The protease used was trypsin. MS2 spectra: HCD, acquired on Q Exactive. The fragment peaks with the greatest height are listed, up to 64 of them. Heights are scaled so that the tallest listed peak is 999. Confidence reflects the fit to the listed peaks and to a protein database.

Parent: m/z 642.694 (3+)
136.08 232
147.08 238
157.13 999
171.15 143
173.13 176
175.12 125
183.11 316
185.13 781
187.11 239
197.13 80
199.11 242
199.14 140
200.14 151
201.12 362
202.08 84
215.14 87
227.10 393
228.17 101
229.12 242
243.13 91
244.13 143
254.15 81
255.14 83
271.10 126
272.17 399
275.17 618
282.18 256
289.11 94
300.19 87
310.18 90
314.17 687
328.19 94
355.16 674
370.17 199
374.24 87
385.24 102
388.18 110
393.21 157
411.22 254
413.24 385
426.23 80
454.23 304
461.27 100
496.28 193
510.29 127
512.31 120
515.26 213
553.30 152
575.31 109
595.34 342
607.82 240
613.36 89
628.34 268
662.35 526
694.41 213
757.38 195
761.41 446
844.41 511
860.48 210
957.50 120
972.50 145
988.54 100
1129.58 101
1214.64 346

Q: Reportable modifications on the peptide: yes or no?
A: None to report.

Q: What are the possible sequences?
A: AIEVVTVPEQVVSNSVKQ 99%

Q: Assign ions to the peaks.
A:
m/z 157.13: a2
m/z 185.13: b2
m/z 314.17: b3
m/z 355.16: internal PEQ
m/z 275.17: y2
m/z 662.35: y6
m/z 761.41: y7
m/z 227.10: internal PE
m/z 413.24: b4
m/z 201.12: internal VT
m/z 1214.64: y11
m/z 595.34: b6-H2O
m/z 183.11: internal VT-H2O
m/z 454.23: internal VPEQ
m/z 282.18: internal VVT-H2O
m/z 199.11: internal PE-CO
m/z 229.12: internal EV
m/z 607.82: y11++
m/z 187.11: internal VS
m/z 147.08: y1
m/z 694.41: b7-H2O
m/z 860.48: y8
m/z 173.13: internal VT-CO
m/z 553.30: internal PEQVV
m/z 171.15: internal VV-CO
m/z 199.14: internal VV
m/z 271.10: internal SNS-H2O
m/z 512.31: b5
m/z 388.18: internal VSNS
m/z 575.31: y5
m/z 385.24: a4
m/z 228.17: internal VK
m/z 461.27: y4
m/z 988.54: y9
m/z 328.19: internal EVV
m/z 289.11: internal SNS
m/z 243.13: internal IE
m/z 310.18: internal EVV-H2O
m/z 613.36: b6
m/z 374.24: y3
m/z 215.14: internal IE-CO
m/z 300.19: internal VVT
m/z 202.08: internal SN
m/z 197.13: internal VP

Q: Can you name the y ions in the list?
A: y1, y2, y3, y4, y5, y6, y7, y8, y9 and y11.

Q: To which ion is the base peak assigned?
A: What appears at m/z 157.13 is a2, namely the first 2 residues (AI), charge 1+, minus CO.